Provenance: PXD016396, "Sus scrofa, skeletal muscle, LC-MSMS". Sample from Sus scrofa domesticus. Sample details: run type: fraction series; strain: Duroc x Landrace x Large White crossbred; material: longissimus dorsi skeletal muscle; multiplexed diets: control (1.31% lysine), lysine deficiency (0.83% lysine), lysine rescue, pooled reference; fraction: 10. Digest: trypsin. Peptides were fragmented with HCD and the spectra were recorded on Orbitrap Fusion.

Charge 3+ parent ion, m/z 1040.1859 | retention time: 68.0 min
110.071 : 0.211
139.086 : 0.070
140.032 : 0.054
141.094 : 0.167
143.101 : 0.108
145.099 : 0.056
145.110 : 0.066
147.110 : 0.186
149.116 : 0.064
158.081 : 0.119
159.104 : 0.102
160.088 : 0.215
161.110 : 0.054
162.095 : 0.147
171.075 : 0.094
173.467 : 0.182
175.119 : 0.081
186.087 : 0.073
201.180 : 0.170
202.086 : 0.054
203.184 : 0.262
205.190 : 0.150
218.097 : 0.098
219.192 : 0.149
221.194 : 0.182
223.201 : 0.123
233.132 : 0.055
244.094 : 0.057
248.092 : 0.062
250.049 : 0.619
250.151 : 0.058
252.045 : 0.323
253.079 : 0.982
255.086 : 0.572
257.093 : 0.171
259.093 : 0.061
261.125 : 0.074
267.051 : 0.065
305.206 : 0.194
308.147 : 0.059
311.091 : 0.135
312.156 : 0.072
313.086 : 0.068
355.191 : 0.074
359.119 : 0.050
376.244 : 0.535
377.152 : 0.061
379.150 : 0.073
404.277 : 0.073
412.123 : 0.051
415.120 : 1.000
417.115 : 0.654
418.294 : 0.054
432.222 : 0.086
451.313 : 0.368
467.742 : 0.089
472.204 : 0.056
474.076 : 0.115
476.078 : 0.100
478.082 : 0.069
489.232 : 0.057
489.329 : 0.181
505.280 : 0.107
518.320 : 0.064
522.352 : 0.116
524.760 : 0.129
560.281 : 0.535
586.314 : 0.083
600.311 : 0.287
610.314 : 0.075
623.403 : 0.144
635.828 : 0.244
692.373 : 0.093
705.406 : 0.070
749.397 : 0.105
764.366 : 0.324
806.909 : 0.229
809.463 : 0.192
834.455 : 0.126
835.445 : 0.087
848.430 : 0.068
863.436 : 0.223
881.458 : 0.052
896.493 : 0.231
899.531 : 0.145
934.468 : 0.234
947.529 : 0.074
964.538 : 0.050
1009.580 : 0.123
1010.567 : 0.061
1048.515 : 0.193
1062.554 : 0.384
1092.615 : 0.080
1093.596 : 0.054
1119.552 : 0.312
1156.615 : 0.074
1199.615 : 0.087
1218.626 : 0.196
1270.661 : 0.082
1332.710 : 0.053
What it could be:
1. [iTRAQ8plex]-AEGSDVANAVLDGADC[Carbamidomethyl]IM[Oxidation]LSGETAK[iTRAQ8plex] [99%]
Modified residues: an iTRAQ 8-plex tag on the N-terminus, carbamidomethylation on C16, oxidation on M18 and an iTRAQ 8-plex tag on K25 | Elemental formula: C115[13C]14H216N34[15N]2O48S2 | Calculated mass: 3117.5420 Da | Matched intensity: 22%
Fragment matches: 376.244 = b1, 451.313 = y1, 764.366 = b5, 1119.552 = b9, 934.468 = b7, 896.493 = y6, 863.436 = b6, 1218.626 = b10, 1048.515 = b8, 809.463 = y5, 623.403 = y3, 1009.580 = y7, 522.352 = y2, 505.280 = b2, 835.445 = a6, 1092.615 = y8-64, 1156.615 = y8